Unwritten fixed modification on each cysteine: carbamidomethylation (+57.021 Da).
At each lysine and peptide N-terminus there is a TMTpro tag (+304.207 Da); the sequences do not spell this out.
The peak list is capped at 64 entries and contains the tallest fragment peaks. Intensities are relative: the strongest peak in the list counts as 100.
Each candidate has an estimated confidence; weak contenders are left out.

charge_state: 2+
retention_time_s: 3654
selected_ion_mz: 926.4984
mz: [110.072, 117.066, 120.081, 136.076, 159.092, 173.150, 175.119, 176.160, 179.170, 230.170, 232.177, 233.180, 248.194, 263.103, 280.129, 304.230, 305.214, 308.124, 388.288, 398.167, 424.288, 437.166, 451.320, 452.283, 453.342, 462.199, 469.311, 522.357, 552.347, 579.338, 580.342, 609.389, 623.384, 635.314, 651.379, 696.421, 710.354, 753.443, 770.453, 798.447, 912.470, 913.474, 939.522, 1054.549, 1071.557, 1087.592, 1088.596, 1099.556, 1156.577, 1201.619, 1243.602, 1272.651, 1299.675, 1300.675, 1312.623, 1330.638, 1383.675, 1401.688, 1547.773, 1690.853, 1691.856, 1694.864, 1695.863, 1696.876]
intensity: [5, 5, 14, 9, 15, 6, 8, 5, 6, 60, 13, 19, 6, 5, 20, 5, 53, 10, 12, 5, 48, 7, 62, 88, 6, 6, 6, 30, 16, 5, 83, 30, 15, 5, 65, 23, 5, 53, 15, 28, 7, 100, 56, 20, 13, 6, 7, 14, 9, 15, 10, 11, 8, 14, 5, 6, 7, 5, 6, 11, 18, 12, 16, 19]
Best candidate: FQAFDWGSSAK
Chance of being right: 0.99
Modifications: only the fixed ones
Precursor error: +0.5 ppm
Backbone bonds with an ion: 10 of 10
Species: Homo sapiens
Precursor neutral mass: 1850.982 Da
Stretches of unproven order: none
Marked peaks: y1 +K 451.320 | y2 +A 522.357 | y3 +S 609.389 | y4 +S 696.421 | y5 +G 753.443 | y6 +W 939.522 | y7 +D 1054.549 | y8 +F 1201.619 | y9 +A 1272.651 | b1 +F 452.283 | b2 +Q 580.342 | b3 +A 651.379 | b4 +F 798.447 | b5 +D 913.474 | b6 +W 1099.556 | b7 +G 1156.577 | b8 +S 1243.602 | b9 +S 1330.638 | b10 +A 1401.688 | b9-18 1312.623 | b10-18 1383.675 | a1 424.288 | a2 552.347 | a3 623.384 | a4 770.453 | a6 1071.557 | int(FD) 263.103 | int(QAFD) 462.199 | imm F 120.081 | imm W 159.092 | intact tag 305.214

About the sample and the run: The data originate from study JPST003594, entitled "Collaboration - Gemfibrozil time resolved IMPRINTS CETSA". Taxon: Homo sapiens. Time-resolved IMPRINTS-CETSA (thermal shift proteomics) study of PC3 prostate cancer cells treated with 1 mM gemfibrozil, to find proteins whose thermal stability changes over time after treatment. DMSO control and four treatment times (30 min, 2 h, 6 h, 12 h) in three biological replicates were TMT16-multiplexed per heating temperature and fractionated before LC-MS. The sample: strain: PC3; fraction: 18. The peptides come from proteins digested with trypsin. The measurements used Q Exactive as the mass spectrometer and HCD for fragmentation.